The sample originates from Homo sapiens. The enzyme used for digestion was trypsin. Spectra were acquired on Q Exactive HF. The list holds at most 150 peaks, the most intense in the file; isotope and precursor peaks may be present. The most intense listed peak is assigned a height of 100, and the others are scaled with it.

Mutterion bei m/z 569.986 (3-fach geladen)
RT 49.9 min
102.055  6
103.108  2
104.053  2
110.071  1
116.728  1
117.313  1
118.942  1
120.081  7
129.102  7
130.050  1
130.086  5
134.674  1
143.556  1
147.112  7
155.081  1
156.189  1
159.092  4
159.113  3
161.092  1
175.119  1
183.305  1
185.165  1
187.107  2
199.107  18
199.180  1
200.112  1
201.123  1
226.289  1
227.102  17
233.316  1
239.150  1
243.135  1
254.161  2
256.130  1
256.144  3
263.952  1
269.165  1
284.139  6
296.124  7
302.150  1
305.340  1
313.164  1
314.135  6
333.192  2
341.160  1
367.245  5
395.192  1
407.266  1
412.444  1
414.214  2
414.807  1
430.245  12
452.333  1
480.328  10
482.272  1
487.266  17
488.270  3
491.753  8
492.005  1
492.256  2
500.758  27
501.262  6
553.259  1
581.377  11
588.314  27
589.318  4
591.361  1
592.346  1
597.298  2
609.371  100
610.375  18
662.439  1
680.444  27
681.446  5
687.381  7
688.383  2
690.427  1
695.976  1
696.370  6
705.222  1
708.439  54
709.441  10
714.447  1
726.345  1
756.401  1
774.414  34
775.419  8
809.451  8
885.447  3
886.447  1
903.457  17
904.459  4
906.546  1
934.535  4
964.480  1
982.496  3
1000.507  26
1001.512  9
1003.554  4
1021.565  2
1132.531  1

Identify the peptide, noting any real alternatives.
1. RPILEVPESVTGPWK - near certain

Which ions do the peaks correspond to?
609.371 -> b5; 708.439 -> b6; 774.414 -> y7; 500.758 -> y9²⁺; 680.444 -> a6; 588.314 -> y5; 1000.507 -> y9; 610.375 -> b5 iso1; 199.107 -> PE-CO internal; 227.102 -> PE internal; 903.457 -> y8; 487.266 -> y4; 430.245 -> y3; 581.377 -> a5; 480.328 -> b4; 709.441 -> b6 iso1; 1001.512 -> y9 iso1; 491.753 -> y9-H2O²⁺; 775.419 -> y7 iso1; 129.102 -> y1-H2O; 687.381 -> y6; 147.112 -> y1; 296.124 -> PES-H2O internal; 284.139 -> PW internal; 314.135 -> PES internal; 501.262 -> y9²⁺ iso1; 102.055 -> Imm-E; 130.086 -> y1-NH3; 681.446 -> a6 iso1; 367.245 -> b3; 904.459 -> y8 iso1; 159.092 -> Imm-W; 589.318 -> y5 iso1; 1003.554 -> b9-H2O; 934.535 -> b8; 982.496 -> y9-H2O; 488.270 -> y4 iso1; 159.113 -> SV-CO internal; 885.447 -> y8-H2O; 256.144 -> PW-CO internal; 254.161 -> b2; 333.192 -> y2; 492.256 -> y9-H2O²⁺ iso1; 187.107 -> SV internal; 1021.565 -> b9; 688.383 -> y6 iso1; 452.333 -> a4; 592.346 -> b5-NH3; 591.361 -> b5-H2O; 690.427 -> b6-H2O; 341.160 -> GPW internal; 175.119 -> b3-H2O²⁺; 756.401 -> y7-H2O; 201.123 -> VT internal; 256.130 -> TGP internal; 200.112 -> PE-CO internal iso1; 886.447 -> y8-H2O iso1; 155.081 -> GP internal; 243.135 -> LE internal

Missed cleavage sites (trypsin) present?
No site was missed.